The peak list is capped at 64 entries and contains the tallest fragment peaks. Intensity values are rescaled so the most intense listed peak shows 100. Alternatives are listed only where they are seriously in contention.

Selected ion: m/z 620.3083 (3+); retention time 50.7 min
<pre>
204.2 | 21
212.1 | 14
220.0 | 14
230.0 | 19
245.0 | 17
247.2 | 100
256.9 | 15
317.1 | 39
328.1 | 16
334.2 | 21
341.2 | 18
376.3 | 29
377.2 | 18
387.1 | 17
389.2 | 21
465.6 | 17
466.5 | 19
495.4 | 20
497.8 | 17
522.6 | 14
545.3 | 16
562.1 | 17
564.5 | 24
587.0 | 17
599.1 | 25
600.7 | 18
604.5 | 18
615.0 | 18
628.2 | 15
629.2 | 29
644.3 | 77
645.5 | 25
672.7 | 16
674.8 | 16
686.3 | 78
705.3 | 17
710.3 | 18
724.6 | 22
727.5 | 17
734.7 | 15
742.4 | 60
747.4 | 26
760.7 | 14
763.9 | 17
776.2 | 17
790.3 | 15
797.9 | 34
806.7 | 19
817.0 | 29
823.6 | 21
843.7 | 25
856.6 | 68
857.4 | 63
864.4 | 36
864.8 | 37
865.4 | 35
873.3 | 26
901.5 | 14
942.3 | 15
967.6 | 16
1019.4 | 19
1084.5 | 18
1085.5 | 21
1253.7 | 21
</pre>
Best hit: MDEIGDITKPDPETLGK
Estimated probability: 99%
Alternatives: -
Chemical formula: C79H131N19O30S | Theoretical neutral mass: 1857.9030 Da | Explained intensity: 34% | Backbone bonds with an ion: 9 of 16 | Order not fixed by the main ion series: G5-I7, T8-K9, P10-D11, P12-T14, G16-K17
Ion assignments: 204.2: y2, 247.2: b2, 317.1: y3, 376.3: b3, 644.3: y6, 645.5: y6 13C, 686.3: y13++, 742.4: y14++, 856.6: y8, 864.8: y16++, 1085.5: y10

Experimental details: Organism of origin: Arabidopsis thaliana. Peptides were generated by digestion with trypsin. Acquired on Orbitrap Fusion with HCD. Fragment m/z values are accurate only to about 0.5.